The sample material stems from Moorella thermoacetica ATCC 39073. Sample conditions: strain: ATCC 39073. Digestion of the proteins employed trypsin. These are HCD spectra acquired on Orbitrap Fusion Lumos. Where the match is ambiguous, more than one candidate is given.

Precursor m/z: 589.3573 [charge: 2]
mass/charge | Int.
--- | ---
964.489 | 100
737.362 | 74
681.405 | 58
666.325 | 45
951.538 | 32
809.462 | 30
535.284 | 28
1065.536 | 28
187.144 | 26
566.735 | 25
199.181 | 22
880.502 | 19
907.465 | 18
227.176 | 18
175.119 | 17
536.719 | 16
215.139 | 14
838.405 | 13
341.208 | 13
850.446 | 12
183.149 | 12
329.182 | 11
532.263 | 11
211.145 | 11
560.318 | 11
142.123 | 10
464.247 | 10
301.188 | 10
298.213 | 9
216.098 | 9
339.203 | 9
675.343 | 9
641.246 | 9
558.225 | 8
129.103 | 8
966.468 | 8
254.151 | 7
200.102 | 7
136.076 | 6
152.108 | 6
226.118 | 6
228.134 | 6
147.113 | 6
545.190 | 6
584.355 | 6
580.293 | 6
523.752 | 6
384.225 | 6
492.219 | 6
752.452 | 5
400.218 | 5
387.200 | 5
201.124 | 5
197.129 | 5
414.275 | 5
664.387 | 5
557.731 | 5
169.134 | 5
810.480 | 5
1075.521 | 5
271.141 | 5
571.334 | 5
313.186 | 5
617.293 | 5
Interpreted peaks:
ion	m/z
y1	175.119
y6	584.355
y7	681.405
y7²⁺	341.208
y9	809.462
y10	880.502
y11	951.538
b2	227.176
b3	298.213
a2	199.181
internal AAG	200.102
internal GAP	226.118
internal AAGA	271.141
internal LAAG	313.186
internal PAAV	339.203
Match: LLAAGAPPAAVAR
Conf.: 99%
Chemical formula: C53H92N16O14
Monoisotopic mass: 1176.6979 Da
Mass error: +1.8 ppm
Intensity explained: 28%
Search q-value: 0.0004
Probably mixed in: LTGGLAMASTTR (2+), giving b2 215.139, b4 329.182, y4 464.247, y5 535.284, y6 666.325, y7 737.362, y8 850.446, y9 907.465, y10 964.489, y11 1065.536